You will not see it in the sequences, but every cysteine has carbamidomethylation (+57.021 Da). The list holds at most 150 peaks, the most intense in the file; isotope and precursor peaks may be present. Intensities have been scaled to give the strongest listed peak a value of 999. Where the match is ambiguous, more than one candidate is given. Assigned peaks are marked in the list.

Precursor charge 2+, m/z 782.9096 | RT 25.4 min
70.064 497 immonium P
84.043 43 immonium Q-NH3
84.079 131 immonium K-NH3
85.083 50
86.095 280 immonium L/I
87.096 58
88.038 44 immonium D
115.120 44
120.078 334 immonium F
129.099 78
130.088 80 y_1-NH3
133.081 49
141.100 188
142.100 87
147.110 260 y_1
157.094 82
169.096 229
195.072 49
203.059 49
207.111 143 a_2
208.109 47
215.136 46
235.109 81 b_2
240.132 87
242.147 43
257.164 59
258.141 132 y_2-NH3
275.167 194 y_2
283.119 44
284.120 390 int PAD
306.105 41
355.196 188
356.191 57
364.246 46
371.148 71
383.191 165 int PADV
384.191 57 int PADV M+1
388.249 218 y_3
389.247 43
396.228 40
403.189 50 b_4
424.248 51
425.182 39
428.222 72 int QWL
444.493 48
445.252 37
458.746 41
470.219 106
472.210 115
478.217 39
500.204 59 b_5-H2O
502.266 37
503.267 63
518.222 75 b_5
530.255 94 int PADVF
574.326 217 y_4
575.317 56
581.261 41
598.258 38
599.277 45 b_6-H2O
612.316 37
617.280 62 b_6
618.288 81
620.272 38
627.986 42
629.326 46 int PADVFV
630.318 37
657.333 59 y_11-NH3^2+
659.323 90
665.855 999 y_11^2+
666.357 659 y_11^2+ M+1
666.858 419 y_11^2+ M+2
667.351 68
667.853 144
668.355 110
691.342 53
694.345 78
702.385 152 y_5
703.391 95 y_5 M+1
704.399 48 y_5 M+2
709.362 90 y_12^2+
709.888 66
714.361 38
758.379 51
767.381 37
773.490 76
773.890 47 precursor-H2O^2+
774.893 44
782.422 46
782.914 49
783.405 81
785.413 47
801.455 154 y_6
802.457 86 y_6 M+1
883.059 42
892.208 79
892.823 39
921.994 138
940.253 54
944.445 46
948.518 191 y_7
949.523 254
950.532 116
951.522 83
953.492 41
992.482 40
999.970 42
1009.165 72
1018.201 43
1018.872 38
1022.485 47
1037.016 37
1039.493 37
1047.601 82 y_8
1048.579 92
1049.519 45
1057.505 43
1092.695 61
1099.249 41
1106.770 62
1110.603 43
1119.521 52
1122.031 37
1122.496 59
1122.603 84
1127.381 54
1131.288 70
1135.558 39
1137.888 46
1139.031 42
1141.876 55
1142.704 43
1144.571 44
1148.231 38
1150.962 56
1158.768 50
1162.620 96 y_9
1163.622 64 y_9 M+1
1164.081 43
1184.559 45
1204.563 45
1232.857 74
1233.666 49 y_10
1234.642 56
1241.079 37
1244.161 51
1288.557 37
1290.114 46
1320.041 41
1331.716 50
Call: FSPADVFVQWLQK
Confidence: 0.99
Modifications: none; Chemical formula: C76H109N17O19; Calculated monoisotopic mass: 1563.8086 Da; Mass error: -2.5 ppm; Matched intensity: 51%; Bond coverage: 12 of 12; Neutral mass: 1563.805 Da; Specificity: one end was not made by the enzyme; Residues the ladder does not order: none

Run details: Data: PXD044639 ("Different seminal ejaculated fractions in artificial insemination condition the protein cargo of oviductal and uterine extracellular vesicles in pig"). Organism: Sus scrofa domesticus. Conditions of this sample: strain: Large White x Landrace crossbred sows; time: day 6 after onset of estrus or insemination; method: Agilent 6550 Q-TOF, reversed-phase C18, positive ESI, auto MS/MS. Enzyme used for proteolysis: trypsin. Which fragmentation method? CID.